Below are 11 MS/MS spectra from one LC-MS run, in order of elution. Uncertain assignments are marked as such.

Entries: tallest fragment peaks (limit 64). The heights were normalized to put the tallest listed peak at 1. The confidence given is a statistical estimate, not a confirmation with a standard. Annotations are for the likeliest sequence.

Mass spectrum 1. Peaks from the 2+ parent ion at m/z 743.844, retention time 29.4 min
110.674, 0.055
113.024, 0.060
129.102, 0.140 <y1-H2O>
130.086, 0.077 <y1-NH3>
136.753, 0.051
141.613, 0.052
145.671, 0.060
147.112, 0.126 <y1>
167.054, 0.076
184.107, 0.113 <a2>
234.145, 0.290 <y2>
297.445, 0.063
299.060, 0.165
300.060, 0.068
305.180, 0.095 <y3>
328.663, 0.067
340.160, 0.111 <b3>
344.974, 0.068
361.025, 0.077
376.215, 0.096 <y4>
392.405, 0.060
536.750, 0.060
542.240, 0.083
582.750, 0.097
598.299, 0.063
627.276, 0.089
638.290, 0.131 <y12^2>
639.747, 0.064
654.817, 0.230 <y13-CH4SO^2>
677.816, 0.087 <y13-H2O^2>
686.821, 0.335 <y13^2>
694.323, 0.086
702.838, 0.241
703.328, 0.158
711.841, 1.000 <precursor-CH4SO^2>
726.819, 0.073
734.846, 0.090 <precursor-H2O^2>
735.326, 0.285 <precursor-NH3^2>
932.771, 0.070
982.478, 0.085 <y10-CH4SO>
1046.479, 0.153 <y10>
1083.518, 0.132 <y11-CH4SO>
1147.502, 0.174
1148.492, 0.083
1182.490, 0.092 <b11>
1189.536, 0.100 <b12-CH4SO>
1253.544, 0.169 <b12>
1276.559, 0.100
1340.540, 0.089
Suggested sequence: NPQTGETM(ox)TIAASK plus a sodium ion in place of a proton (+21.982 Da), site not determined (high, 90%)

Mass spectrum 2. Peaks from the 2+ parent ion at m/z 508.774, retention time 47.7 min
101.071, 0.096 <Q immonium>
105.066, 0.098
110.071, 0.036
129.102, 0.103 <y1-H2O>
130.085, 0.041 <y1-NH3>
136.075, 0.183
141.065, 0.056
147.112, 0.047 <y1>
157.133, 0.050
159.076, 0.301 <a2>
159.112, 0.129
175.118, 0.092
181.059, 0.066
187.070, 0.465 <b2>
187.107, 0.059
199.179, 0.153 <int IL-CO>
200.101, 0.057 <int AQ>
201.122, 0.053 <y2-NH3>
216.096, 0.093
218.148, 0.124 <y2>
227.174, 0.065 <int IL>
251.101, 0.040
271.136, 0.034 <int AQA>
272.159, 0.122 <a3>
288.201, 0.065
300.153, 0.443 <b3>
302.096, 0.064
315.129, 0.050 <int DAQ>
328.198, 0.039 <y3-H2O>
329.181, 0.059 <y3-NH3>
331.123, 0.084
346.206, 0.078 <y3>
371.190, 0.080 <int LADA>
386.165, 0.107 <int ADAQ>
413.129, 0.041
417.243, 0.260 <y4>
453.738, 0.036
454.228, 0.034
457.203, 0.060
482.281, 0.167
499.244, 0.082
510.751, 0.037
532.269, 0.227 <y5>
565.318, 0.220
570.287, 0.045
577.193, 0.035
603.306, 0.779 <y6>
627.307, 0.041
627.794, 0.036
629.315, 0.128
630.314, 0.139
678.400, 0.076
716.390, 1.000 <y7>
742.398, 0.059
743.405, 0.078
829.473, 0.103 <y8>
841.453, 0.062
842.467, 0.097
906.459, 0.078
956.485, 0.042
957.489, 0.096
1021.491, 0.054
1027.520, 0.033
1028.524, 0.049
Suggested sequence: DAILADAQAK isolated at M+1 (very high, 99%)
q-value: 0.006

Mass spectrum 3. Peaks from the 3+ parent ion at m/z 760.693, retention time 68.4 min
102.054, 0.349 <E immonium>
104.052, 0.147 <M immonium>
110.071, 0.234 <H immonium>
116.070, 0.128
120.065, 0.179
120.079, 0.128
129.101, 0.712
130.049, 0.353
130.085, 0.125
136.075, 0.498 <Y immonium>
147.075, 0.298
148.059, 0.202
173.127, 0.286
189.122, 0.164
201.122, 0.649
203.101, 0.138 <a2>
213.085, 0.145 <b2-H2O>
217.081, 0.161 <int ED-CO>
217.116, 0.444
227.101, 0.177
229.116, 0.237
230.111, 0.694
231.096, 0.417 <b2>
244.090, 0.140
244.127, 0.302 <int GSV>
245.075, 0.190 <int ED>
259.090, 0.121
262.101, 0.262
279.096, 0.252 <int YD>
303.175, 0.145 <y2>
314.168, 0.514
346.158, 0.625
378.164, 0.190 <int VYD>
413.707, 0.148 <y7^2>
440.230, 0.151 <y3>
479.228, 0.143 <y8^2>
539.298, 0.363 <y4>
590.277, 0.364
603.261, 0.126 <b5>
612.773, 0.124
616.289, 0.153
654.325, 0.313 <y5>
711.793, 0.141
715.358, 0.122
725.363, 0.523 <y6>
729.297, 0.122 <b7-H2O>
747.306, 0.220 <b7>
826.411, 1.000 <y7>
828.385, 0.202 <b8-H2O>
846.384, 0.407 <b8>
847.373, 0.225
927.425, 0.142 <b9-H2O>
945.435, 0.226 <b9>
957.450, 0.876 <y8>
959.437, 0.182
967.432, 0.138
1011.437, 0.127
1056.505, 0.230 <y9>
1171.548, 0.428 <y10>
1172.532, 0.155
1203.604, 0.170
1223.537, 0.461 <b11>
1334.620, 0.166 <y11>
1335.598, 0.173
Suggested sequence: TEKEDGSVVYDVMTADVHQR isolated at M+1 (very high, 99%)
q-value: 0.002

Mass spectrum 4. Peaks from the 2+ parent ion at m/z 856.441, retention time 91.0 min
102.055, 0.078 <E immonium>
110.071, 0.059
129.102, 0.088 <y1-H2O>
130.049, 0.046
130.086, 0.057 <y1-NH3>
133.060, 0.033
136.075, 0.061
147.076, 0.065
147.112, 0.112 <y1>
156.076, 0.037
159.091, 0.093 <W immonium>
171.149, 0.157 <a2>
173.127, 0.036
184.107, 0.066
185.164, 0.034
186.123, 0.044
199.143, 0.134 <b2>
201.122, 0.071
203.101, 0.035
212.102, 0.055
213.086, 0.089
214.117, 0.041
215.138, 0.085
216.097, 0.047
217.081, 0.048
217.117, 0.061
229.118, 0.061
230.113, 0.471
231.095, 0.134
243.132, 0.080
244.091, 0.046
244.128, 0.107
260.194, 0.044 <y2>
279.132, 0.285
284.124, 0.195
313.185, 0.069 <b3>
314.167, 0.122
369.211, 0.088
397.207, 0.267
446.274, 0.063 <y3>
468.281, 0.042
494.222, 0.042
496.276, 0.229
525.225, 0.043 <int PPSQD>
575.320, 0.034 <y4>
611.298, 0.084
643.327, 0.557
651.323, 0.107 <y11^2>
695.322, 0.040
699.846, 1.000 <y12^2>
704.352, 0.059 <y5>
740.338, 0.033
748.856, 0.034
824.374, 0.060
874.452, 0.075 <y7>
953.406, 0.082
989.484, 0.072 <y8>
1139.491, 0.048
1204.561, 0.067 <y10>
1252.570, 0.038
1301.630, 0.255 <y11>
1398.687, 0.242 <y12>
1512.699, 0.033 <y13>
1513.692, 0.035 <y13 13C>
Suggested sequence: VVNPPSQDAVEEWLK isolated at M+1 (very high, 98%)
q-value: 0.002

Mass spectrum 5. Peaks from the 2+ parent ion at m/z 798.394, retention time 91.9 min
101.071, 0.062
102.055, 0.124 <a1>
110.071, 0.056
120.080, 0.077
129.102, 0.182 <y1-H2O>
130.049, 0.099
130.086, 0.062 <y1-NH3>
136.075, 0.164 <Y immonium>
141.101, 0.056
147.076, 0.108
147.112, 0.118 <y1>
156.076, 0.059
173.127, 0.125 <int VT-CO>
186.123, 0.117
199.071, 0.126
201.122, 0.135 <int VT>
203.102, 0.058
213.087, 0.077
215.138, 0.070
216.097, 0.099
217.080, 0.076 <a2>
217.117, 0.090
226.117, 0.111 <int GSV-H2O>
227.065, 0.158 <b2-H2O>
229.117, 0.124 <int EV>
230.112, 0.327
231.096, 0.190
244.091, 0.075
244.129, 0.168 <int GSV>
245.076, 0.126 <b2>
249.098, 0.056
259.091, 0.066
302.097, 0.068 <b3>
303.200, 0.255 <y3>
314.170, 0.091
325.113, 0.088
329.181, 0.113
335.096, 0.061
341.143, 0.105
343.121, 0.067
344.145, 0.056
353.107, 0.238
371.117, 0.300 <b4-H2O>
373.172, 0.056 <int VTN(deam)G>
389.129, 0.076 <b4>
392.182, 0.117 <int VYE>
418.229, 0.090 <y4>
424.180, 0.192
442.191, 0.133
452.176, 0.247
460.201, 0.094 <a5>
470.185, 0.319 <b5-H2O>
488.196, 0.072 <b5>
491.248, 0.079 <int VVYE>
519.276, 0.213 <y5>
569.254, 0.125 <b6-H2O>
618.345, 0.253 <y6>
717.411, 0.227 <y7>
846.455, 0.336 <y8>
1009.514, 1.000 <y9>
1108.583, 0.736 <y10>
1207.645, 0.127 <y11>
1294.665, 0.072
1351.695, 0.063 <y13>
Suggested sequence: EDGSVVYEVVTN(deam)GVK (very high, 99%)
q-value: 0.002

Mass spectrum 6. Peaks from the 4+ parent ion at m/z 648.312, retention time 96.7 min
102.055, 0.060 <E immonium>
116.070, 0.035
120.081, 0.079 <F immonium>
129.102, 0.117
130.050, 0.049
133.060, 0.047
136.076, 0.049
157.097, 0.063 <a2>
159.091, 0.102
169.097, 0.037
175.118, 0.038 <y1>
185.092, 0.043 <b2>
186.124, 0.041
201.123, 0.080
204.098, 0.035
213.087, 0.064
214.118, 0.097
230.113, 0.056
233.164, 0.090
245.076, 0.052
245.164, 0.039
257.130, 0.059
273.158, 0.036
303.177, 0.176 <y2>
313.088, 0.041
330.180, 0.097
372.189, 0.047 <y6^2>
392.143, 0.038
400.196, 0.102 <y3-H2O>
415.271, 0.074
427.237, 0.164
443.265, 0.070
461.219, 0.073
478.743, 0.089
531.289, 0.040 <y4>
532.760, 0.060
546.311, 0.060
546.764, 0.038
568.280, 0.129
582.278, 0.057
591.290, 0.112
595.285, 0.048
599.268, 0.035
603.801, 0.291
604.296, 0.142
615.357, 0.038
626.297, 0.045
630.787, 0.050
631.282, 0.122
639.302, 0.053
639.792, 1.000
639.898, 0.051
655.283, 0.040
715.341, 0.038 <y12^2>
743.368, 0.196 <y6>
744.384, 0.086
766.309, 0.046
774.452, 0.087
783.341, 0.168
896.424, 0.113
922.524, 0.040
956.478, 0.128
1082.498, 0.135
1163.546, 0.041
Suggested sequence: SPDEFLEIIDKADDEKPDIDQR isolated at M+2 (moderate, 80%)

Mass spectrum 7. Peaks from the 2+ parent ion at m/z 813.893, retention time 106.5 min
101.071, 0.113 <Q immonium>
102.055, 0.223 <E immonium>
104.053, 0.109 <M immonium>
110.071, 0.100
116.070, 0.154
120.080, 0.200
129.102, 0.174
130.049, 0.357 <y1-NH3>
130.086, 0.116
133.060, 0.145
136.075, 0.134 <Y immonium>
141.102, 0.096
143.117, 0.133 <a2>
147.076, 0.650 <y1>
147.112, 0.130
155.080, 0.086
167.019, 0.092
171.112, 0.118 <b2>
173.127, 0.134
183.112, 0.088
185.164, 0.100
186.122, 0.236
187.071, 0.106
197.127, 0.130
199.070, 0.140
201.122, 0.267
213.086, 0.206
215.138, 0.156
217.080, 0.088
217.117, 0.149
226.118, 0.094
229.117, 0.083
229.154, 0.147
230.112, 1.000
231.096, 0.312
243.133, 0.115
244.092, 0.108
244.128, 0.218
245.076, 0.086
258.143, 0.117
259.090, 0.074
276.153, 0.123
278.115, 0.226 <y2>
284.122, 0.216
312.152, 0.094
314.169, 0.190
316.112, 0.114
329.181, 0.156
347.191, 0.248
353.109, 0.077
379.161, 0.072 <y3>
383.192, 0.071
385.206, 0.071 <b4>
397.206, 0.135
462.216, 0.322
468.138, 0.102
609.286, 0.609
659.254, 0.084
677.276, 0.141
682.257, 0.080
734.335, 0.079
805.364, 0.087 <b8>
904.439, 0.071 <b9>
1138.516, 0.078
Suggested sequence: AVVDAGYEVTEITMQ isolated at M+1 (very high, 99%)
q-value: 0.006

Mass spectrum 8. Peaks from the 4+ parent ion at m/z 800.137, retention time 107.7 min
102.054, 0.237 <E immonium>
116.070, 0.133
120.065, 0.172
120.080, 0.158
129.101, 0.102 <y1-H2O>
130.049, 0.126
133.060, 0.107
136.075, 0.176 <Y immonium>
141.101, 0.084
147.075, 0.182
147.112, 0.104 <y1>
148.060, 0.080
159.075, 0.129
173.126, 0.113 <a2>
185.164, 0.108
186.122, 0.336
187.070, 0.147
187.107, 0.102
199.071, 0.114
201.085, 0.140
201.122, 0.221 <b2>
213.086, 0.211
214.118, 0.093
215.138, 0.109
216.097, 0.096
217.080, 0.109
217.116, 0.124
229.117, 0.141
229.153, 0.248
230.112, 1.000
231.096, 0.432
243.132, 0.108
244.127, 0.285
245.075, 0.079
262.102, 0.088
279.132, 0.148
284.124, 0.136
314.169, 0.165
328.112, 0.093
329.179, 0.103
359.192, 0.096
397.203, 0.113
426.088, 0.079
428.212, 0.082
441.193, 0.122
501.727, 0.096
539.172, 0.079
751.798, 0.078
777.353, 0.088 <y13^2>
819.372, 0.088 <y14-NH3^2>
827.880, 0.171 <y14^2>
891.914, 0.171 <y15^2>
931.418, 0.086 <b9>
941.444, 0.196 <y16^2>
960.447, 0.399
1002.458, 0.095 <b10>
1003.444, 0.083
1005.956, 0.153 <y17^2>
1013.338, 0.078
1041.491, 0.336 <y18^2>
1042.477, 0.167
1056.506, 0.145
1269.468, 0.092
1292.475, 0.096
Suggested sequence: VTDGMDVVNAIAEVQTDYSDRPMEAQTIK isolated at M+1 (high, 90%)
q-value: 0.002

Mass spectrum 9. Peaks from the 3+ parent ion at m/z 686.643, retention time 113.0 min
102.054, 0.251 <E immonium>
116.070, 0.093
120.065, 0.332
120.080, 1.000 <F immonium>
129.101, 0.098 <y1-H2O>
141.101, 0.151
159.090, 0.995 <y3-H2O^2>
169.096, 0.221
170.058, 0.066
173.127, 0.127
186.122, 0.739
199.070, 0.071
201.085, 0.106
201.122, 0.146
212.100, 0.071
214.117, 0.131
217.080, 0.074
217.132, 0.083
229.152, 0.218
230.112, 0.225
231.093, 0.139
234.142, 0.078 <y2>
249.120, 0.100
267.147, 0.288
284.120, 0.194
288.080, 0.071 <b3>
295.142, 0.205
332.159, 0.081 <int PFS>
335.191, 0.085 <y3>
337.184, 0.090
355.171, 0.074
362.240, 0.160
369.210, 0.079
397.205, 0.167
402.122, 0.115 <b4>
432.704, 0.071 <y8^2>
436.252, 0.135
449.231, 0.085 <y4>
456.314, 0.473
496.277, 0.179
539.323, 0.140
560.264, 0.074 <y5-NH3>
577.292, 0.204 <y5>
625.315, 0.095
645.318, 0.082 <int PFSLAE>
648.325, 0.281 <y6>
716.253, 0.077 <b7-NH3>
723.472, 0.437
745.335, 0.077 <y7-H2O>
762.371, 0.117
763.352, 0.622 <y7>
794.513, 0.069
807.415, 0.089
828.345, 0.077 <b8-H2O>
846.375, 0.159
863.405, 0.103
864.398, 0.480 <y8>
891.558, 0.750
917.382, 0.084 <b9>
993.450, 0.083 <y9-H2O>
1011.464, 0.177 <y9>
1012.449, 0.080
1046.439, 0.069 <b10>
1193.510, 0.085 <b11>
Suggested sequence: DGDNPFSLAEFTN(deam)AQNTSK isolated at M+1 (high, 90%)

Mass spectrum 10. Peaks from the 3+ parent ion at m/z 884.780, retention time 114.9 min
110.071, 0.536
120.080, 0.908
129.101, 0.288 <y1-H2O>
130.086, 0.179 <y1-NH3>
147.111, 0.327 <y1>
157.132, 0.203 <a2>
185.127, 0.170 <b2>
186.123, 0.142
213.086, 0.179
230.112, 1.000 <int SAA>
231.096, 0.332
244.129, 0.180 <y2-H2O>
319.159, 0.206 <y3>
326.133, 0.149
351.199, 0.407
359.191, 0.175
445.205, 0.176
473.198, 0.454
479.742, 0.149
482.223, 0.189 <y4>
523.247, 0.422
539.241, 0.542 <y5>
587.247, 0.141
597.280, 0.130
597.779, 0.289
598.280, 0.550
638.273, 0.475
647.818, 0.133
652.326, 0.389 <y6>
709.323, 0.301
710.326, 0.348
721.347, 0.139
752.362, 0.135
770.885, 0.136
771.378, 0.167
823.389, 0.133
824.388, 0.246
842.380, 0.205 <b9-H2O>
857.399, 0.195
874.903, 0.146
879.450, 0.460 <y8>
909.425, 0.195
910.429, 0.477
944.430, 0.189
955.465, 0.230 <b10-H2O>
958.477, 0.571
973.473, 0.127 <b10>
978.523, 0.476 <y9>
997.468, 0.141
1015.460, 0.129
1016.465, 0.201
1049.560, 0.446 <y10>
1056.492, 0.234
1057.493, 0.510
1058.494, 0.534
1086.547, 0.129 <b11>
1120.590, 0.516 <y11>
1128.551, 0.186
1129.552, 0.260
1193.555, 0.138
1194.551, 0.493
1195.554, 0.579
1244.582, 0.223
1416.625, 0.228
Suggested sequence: ALADTDATTIIGGGDSAAAVNILGYGDK isolated at M+2 (high, 90%)
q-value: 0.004

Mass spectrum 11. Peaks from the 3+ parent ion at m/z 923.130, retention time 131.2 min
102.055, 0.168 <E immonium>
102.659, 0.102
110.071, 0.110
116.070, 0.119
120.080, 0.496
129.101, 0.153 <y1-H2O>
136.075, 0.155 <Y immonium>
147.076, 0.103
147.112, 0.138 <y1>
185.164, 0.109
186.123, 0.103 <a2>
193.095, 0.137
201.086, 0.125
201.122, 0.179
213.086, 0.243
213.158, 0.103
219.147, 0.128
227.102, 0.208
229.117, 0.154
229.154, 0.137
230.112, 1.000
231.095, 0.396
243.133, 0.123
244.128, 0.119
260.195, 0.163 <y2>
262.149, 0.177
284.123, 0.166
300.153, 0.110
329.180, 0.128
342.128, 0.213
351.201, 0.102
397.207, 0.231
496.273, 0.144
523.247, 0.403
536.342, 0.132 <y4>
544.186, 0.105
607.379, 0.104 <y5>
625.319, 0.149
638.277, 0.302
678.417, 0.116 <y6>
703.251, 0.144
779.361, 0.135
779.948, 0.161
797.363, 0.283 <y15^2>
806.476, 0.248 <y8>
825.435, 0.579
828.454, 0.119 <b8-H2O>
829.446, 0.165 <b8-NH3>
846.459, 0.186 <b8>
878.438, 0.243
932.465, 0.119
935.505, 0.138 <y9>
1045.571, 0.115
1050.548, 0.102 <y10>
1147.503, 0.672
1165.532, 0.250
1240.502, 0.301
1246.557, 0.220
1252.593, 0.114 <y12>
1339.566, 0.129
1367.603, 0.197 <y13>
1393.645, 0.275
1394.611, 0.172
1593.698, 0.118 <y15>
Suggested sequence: VNGSVYLLVIDPEDSDDEGAAAYILK isolated at M+1 (high, 90%)
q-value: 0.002

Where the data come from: Sample: Blautia producta ATCC 27340 = DSM 2950. These conditions combined YCFA or BHI medium, different pH values and supplements (yeast extract, short-chain fatty acids or LPS). Full proteomes and low-molecular-weight fractions (after acidic or basic depletion of large proteins) were analysed by bottom-up proteomics, and two conditions were also analysed by top-down proteomics. Experimental condition: strain: DSM 2950; genome: CP039126; material: cells; time: exponential phase; medium: YCFA; extract: low-molecular-weight fraction, basic depletion (ACN/TEAB). Proteins were proteolysed with trypsin. Fragmentation was carried out by HCD.